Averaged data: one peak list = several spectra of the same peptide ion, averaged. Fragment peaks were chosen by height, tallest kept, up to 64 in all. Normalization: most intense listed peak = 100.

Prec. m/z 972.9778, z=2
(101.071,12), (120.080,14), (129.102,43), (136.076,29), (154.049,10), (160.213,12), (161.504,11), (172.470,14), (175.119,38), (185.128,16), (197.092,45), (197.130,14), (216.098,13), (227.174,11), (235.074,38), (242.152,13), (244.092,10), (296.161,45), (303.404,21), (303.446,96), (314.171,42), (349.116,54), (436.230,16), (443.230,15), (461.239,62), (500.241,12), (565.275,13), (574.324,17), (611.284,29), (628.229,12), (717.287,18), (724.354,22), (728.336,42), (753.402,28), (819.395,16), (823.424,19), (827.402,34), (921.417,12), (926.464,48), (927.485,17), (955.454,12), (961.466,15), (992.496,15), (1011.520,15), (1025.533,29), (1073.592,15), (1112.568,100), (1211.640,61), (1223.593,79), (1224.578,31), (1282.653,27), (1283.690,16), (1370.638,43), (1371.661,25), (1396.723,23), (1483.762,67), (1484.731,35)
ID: SM(+15.99)NLSNAVSVVVYEAW(+3.99)R, near certain
PTMs: oxidation on M2 and oxidation to kynurenine on W16; Monoisotopic mass: 1943.9411 Da; Order not shown by the fragments: S1-M2, A15-W16
Peaks accounted for:
(101.071,12) "?", (120.080,14) "?", (129.102,43) "?", (136.076,29) "imm(Y)", (154.049,10) "?", (160.213,12) "?", (161.504,11) "?", (172.470,14) "?", (175.119,38) "y1", (185.128,16) "?", (197.092,45) "?", (197.130,14) "?", (216.098,13) "?", (227.174,11) "?", (235.074,38) "b2", (242.152,13) "?", (244.092,10) "?", (296.161,45) "?", (303.404,21) "?", (303.446,96) "?", (314.171,42) "?", (349.116,54) "b3", (436.230,16) "y3", (443.230,15) "?", (461.239,62) "?", (500.241,12) "?", (565.275,13) "y4", (574.324,17) "?", (611.284,29) "?", (628.229,12) "?", (717.287,18) "b7-NH3", (724.354,22) "?", (728.336,42) "y5", (753.402,28) "?", (819.395,16) "?", (823.424,19) "?", (827.402,34) "y6", (921.417,12) "?", (926.464,48) "y7", (927.485,17) "?", (955.454,12) "?", (961.466,15) "?", (992.496,15) "?", (1011.520,15) "?", (1025.533,29) "y8", (1073.592,15) "?", (1112.568,100) "y9", (1211.640,61) "y10", (1223.593,79) "?", (1224.578,31) "?", (1282.653,27) "y11", (1283.690,16) "?", (1370.638,43) "?", (1371.661,25) "?", (1396.723,23) "y12", (1483.762,67) "y13", (1484.731,35) "?"

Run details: Organism of origin: Escherichia coli. Note that fragmentation was by HCD.